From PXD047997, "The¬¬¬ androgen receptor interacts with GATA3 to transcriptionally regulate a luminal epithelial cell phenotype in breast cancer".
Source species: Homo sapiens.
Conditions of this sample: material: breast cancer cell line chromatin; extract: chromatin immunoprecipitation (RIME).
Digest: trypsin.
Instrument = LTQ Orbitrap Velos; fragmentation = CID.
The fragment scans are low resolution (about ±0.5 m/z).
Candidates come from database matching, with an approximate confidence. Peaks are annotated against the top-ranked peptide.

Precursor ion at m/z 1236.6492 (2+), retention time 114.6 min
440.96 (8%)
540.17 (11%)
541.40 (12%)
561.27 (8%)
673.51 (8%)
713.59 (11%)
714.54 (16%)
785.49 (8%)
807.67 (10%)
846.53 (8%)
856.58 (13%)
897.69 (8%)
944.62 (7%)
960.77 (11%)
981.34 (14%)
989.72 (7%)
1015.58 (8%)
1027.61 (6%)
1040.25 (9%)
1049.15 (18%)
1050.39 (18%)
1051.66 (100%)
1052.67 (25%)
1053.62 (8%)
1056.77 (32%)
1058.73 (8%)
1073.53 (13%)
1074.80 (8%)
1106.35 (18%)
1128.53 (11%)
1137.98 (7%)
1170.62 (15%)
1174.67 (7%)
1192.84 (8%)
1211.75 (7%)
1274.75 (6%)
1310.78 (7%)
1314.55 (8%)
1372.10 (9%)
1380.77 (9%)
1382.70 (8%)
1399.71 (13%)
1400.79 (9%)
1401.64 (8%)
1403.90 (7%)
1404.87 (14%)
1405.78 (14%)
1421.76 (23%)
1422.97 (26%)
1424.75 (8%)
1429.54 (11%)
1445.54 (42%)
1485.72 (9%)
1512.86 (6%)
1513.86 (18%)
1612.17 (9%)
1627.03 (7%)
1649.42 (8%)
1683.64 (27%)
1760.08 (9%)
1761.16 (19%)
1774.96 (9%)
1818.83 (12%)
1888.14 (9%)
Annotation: 541.40 is y5, 713.59 is y7 +GD, 1051.66 is y11, 1399.71 is y14 +YGQ, 1512.86 is y15 +L, 1774.96 is y17 +FN[Deamidated], 1888.14 is y18 +L, 944.62 is y18^2, 1106.35 is y21^2 +LPI, 960.77 is b8, 1073.53 is b9 +L, 1421.76 is b12 +YGQ, 1760.08 is b16, 1382.70 is y14-NH3, 1056.77 is b9-NH3, 1403.90 is b12-H2O, 1404.87 is b12-NH3, 1052.67 is y11 iso1, 1400.79 is y14 iso1, 1405.78 is b12-NH3 iso1
Peptide call: NFLPILFN[Deamidated]LYGQPVAAGDTPAPR
Reliability: 0.35
Runners-up: N[Deamidated]FLPILFNLYGQPVAAGDTPAPR (0.30)
The site of the modification is ambiguous.
Observed mass: 2471.284 Da